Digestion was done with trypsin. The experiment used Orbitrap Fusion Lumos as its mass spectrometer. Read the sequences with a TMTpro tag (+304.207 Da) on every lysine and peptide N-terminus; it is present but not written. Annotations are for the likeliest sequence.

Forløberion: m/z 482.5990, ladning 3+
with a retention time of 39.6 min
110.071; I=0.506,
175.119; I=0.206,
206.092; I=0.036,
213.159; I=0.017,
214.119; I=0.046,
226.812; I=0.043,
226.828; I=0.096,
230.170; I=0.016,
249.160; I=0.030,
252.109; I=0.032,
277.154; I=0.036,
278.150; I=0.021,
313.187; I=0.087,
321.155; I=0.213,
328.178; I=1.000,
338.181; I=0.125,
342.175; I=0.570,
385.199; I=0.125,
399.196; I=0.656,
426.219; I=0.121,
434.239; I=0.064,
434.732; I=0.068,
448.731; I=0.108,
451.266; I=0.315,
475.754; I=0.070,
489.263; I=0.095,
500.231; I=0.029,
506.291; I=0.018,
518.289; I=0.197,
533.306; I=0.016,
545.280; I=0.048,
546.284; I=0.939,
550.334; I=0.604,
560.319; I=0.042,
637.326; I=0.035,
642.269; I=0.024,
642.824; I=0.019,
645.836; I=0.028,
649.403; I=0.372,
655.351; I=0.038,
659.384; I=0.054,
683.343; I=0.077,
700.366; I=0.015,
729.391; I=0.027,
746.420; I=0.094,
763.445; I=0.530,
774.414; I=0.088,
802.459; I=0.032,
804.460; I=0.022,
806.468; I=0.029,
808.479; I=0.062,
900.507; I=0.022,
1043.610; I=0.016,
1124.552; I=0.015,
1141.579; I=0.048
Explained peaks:
mz,ion
110.071,imm. H
175.119,y1
213.159,VI internal
214.119,NV internal
249.160,IY-CO internal
252.109,HN internal
277.154,IY internal
313.187,NVV internal
321.155,y2-NH3
338.181,y2
342.175,b4(2+)
399.196,b5(2+)
434.239,y3-NH3
448.731,b6(2+)
451.266,y3
489.263,b2
518.289,a3
533.306,y4-NH3
546.284,b3
550.334,y4
649.403,y5
655.351,a4
683.343,b4
746.420,y6-NH3
763.445,y6
900.507,y7
Candidate: SN[Ammonia-loss]GHNVVIYR 70%; other 30%
Measured neutral mass: 1444.775 Da